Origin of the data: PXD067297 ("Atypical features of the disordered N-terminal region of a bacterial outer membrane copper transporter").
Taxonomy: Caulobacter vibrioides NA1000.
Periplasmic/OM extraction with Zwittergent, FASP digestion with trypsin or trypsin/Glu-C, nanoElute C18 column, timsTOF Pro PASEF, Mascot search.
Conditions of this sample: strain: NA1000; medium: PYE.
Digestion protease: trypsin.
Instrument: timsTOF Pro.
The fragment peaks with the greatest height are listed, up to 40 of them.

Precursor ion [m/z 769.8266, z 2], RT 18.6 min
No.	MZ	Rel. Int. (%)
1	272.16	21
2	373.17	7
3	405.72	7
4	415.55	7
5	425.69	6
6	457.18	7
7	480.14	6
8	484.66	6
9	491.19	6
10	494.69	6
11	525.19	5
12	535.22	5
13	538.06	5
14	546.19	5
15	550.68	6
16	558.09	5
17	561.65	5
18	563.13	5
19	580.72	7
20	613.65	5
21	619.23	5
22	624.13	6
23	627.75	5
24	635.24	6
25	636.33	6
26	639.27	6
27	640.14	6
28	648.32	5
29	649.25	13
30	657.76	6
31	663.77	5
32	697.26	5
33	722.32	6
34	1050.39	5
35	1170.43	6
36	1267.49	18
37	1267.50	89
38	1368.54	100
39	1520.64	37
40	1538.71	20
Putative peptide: AVTPDYDADDEKEA 35%
Neutral mass: 1537.639 Da
Fragment assignments: 272.16 -> b3+, 373.17 -> internal DEK, 1170.43 -> y10+, 1267.50 -> y11+, 1368.54 -> y12+